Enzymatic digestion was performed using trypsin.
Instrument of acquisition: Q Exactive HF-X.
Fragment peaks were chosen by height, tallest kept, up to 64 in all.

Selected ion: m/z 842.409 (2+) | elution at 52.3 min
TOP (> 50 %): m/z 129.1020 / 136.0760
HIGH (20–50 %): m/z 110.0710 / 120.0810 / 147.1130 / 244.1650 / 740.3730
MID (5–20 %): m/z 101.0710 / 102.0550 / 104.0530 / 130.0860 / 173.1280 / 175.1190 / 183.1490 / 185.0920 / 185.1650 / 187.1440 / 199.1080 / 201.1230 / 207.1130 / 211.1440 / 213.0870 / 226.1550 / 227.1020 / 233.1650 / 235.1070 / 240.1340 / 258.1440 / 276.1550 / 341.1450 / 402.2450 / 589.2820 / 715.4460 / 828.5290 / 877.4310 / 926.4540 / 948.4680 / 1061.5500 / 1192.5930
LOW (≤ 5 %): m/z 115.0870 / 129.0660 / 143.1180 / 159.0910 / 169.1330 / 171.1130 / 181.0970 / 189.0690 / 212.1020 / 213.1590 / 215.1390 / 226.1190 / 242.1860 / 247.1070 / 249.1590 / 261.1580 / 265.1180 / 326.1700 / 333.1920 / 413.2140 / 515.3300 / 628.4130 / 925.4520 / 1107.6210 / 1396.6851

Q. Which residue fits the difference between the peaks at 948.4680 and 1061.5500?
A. Between the peaks lies a gap of 113.0820, matching leucine or isoleucine (L/I), for which the residue mass is 113.0841.

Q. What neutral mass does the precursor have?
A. 1682.803 Da [(m/z − 1.00728) × 2].

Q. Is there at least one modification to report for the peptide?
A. No, nothing to report.

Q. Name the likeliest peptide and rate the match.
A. MGVGFMLAHPYGFTR (very high)

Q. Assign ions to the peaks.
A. 104.0530: Imm-M, 110.0710: Imm-H, 120.0810: Imm-F, 136.0760: Imm-Y, 175.1190: y1, 189.0690: b2, 740.3730: y6, 877.4310: y7, 948.4680: y8, 1061.5500: y9, 1192.5930: y10, 1396.6851: y12

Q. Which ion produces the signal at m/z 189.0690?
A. The signal at m/z 189.0690 is annotated b2: the first 2 residues (MG), charge 1+.

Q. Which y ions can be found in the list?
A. y1, y6, y7, y8, y9, y10 and y12.

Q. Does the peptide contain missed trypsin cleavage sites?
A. No missed sites.

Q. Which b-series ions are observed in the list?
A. b2.